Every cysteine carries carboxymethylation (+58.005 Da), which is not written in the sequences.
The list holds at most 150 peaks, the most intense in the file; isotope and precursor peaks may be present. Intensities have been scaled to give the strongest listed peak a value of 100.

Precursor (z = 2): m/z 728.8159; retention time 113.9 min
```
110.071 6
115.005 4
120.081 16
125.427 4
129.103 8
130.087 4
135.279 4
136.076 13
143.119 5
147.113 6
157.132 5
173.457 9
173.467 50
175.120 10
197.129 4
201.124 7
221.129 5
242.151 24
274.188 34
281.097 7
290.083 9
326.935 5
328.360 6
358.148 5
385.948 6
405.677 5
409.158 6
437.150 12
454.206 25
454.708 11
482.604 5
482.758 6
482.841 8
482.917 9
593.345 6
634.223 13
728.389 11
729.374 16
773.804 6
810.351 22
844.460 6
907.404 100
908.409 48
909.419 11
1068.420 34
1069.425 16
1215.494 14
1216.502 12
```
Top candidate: GAIFCPPCYDVR
Match probability: 99%
Modifications: only the fixed ones; Elemental formula: C64H93N15O20S2; Precursor error: +0.7 ppm; Share of listed intensity explained: 62%; Backbone bonds with an ion: 6 of 11; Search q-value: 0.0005; Organism: Homo sapiens; Observed mass: 1455.617 Da; Order not shown by the fragments: G1-I3, F4-C5, P7-Y9
Fragment annotation:
175.120,y1
274.188,y2
810.351,y6
405.677,y6 2+
907.404,y7
454.206,y7 2+
1215.494,y9
242.151,b3
1068.420,b9
634.223,int(PPCYD)
120.081,Imm-F
136.076,Imm-Y
454.708,y7 2+ 13C
908.409,y7 13C
909.419,y7 13C2
1069.425,b9 13C
1216.502,y9 13C

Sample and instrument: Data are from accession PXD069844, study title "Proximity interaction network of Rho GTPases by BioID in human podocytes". The sample was obtained from Homo sapiens. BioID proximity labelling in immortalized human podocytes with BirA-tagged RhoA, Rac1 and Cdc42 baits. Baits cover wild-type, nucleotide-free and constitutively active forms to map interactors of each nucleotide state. Sample conditions: material: immortalized podocytes, streptavidin pulldown; treatment: BioID bait Rac1; genotype: wild type. Digest: trypsin. Measurements were performed with Orbitrap Fusion as the instrument.